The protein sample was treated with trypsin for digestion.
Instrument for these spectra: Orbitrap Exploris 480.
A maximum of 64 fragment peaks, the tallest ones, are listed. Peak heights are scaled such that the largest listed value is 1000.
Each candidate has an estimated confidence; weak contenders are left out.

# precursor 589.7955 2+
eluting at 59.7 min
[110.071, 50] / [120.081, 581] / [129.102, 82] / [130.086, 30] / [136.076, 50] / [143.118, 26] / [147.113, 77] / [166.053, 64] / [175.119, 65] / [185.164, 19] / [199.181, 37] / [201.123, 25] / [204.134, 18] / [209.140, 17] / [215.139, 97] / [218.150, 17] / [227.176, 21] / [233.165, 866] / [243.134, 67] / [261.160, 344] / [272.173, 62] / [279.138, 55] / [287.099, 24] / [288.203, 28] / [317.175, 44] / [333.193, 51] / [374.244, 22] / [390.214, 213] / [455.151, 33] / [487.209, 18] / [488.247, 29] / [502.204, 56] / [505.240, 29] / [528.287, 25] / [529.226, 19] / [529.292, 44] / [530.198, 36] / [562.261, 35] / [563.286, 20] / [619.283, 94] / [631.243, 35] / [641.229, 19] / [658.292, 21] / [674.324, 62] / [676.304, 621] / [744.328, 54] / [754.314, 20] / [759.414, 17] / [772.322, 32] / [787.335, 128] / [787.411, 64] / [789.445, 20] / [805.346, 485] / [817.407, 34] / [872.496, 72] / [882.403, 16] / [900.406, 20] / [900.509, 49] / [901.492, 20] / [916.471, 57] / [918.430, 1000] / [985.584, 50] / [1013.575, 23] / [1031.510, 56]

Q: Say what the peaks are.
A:
- 147.113: y1+ +K
- 333.193: y2+ +W
- 390.214: y3+ +G
- 505.240: y4+ +D
- 562.261: y5+ +G
- 619.283: y6+ +G
- 676.304: y7+ +G
- 805.346: y8+ +E
- 918.430: y9+ +L
- 1031.510: y10+ +I
- 261.160: b2+ +FI
- 374.244: b3+ +L
- 129.102: y1-H2O+
- 130.086: y1-NH3+
- 658.292: y7-H2O+
- 787.335: y8-H2O+
- 233.165: a2+
- 199.181: internal-IL-CO
- 215.139: internal-LE-CO
- 227.176: internal-IL
- 243.134: internal-LE
- 287.099: internal-GGGD
- 120.081: immonium F

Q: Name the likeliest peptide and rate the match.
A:
1. FILEGGGDGWK 0.99

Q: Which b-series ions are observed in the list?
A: b2 and b3.

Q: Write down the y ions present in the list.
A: y1, y2, y3, y4, y5, y6, y7, y8, y9 and y10.

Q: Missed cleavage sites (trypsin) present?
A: Missed cleavages: none.